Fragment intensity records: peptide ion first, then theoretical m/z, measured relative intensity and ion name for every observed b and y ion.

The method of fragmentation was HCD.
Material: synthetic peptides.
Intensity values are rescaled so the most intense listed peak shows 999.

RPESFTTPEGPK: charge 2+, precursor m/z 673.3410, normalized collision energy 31
147.113 114 y1
244.166 508 y2
254.161 108 b2
301.187 999 y3
383.204 98 b3
430.230 71 y4
470.236 23 b4
527.282 531 y5
595.290 19 y11++
617.304 45 b5
628.330 63 y6
718.352 62 b6
729.378 24 y7
819.400 496 b7
876.446 19 y8
916.452 16 b8
963.478 108 y9
1045.495 739 b9
1092.521 24 y10
1102.516 561 b10
1189.573 165 y11

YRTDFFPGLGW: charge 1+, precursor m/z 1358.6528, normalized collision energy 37
205.097 84 y1
262.119 206 y2
320.172 188 b2
375.203 66 y3
529.277 443 y5
536.246 999 b4
676.345 82 y6
683.315 165 b5
830.383 105 b6
1154.563 99 b10

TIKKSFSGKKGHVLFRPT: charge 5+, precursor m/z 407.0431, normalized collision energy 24
120.066 21 y1
215.139 65 b2
217.118 58 y2
236.168 24 b4++
260.648 10 y4++
279.684 14 b5++
317.190 89 y5++
326.531 23 b9+++
352.210 53 y9+++
353.218 10 b6++
366.724 42 y6++
369.229 31 b10+++
373.219 90 y3
394.908 11 y10+++
433.923 513 b12+++
435.253 12 y7++
442.926 89 y12+++
463.764 59 y8++
466.945 521 b13+++
471.329 13 b4
489.293 43 b9++
491.949 64 y13+++
504.640 62 b14+++
520.288 999 y4
520.960 140 y14+++
527.811 124 y9++
563.658 167 y15+++
606.356 46 y16+++
620.370 18 y11++
633.372 356 y5
663.886 30 y12++
732.440 32 y6
780.936 23 y14++

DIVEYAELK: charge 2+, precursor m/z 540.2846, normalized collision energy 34
147.113 121 y1
229.118 999 b2
260.197 342 y2
312.174 3 y5++
328.187 88 b3
389.239 149 y3
426.229 18 y7++
457.229 20 b4
460.277 216 y4
623.340 526 y5
691.330 2 b6
752.383 521 y6
851.451 727 y7